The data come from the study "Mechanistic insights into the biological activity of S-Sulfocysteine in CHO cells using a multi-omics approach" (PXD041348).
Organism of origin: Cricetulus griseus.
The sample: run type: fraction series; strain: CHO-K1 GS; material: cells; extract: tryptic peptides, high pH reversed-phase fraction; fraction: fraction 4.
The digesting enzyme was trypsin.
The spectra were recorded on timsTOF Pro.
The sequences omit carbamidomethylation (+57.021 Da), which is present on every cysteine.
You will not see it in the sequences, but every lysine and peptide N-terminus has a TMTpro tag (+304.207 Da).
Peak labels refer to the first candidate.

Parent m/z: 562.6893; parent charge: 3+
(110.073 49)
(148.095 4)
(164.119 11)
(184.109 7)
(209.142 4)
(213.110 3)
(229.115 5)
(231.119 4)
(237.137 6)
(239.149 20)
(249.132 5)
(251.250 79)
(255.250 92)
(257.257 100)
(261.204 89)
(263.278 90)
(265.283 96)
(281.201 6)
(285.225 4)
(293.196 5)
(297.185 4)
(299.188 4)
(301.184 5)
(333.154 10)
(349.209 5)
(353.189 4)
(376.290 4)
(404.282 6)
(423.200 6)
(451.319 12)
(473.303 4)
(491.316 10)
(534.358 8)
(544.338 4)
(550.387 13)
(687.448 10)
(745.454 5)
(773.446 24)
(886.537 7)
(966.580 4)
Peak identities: 451.319: y1 +K | 550.387: y2 +V | 687.448: y3 +H | 404.282: b1 +V | 491.316: b2 +S | 773.446: b5 +APN | 886.537: b6 +L | 473.303: b2-H2O | 544.338: b3-H2O | 376.290: a1 | 534.358: a3 | 745.454: a5 | 110.073: imm(H)
Possible sequences:
  VSAPNLLHVK: firm, 99%
Elemental formula: C65[13C]14H134N16[15N]4O19
Precursor mass error: -1.5 ppm
Backbone bonds with an ion: 7 of 9
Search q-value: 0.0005
Protein match: Ribosome quality control complex subunit NEMF (LOC100771080, A0A8C2MHG6)
Protein positions: 1062-1071
Organism: Cricetulus griseus
Order not shown by the fragments: A3-N5